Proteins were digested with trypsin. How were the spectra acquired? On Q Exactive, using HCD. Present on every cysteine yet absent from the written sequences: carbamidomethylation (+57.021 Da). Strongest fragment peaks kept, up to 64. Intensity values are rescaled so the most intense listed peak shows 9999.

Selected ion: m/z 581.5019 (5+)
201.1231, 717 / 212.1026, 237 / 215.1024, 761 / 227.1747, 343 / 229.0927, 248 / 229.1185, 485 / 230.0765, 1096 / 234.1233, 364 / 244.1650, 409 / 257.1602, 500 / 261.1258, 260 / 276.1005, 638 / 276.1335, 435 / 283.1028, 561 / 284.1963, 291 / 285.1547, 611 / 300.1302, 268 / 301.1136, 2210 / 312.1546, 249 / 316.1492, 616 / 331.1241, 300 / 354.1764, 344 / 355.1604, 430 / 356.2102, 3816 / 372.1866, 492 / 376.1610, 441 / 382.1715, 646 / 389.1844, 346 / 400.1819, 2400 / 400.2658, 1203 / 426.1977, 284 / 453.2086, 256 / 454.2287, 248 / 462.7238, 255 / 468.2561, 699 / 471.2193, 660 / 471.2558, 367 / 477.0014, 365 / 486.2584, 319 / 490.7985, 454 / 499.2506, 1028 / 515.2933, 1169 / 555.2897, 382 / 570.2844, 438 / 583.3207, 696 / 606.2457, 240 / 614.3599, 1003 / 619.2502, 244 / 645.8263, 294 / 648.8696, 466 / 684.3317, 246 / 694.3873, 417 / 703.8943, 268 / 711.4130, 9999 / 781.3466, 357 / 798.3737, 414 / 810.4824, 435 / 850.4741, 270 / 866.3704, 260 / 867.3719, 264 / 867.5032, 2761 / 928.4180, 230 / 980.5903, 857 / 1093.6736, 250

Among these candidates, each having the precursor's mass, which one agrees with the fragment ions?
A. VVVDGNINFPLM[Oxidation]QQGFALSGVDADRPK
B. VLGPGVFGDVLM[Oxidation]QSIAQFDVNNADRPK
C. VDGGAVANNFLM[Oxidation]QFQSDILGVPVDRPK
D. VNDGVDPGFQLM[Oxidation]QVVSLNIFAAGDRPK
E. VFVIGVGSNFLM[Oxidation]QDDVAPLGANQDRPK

VDGGAVANNFLM[Oxidation]QFQSDILGVPVDRPK (C). b and y ion matches: 3 for A, 3 for B, 17 for C, 4 for D and 4 for E.

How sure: 0.99
Fragment ions: DI-28 internal (201.12) | b2 (215.10) | IL internal (227.17) | NN internal (229.09) | DI internal (229.12) | DGG internal (230.08) | y2 (244.17) | LM[Oxidation] internal (261.13) | M[Oxidation]Q internal (276.10) | QF internal (276.13) | ILG internal (284.20) | VAN internal (285.15) | ANN internal (300.13) | DGGA internal (301.11) | PVD internal (312.15) | SDI internal (316.15) | QSD internal (331.12) | y6^2 (356.21) | a5 (372.19) | NNF internal (376.16) | b5-18 (382.17) | LM[Oxidation]Q internal (389.18) | b5 (400.18) | y3 (400.27) | PVDR internal (468.26) | a6 (471.26) | y9^2 (490.80) | b6 (499.25) | y4 (515.29) | b7 (570.28) | y5 (614.36) | b8 (684.33) | y6-17 (694.39) | y6 (711.41) | b9-17 (781.35) | b9 (798.37) | y7 (810.48) | y8-17 (850.47) | y8 (867.50) | b10-17 (928.42) | y9 (980.59) | y10 (1093.67)